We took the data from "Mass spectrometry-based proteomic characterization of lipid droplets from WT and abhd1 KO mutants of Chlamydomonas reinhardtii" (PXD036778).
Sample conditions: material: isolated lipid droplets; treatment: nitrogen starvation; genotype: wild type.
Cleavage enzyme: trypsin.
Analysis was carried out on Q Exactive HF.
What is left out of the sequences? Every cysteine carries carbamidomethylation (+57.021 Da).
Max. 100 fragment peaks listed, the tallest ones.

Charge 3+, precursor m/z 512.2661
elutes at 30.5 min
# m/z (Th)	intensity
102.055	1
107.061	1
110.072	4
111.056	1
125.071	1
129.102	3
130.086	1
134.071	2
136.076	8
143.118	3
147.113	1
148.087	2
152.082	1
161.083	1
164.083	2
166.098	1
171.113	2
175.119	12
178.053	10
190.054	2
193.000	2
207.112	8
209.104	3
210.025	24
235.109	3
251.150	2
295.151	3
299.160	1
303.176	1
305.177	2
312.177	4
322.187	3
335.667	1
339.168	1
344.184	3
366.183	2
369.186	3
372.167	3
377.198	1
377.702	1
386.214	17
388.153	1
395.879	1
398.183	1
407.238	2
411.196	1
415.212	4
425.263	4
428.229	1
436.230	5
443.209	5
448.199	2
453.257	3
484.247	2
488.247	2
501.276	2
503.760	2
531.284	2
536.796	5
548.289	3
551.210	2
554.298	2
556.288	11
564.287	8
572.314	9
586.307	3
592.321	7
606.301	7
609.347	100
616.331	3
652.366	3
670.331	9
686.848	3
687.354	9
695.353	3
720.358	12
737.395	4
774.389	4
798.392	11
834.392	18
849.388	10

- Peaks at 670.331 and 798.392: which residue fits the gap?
  The match is glutamine (Q): gap 128.061, residue mass 128.059.

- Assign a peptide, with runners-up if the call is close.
  AYAHLNQQPSLHR
Confidence: very high

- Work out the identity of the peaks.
  imm H = 110.072; imm Y = 136.076; y1 = 175.119; a2 = 207.112; int AH = 209.104; b2 = 235.109; int HL = 251.150; y2-NH3 = 295.151; y5²⁺ = 305.177; y2 = 312.177; int AHL = 322.187; b6²⁺ = 335.667; int YAH = 372.167; a4 = 415.212; y3 = 425.263; int AHLN = 436.230; b4 = 443.209; b5 = 556.288; y5-NH3 = 592.321; y5 = 609.347; b6 = 670.331; y6 = 737.395; b7 = 798.392

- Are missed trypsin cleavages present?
  Zero missed sites.

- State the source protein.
  AB hydrolase-1 domain-containing protein (CHLRE_06g278119v5, A0A2K3DNW7), residues 27 to 39.

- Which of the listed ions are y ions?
  y1, y2, y3, y5 and y6.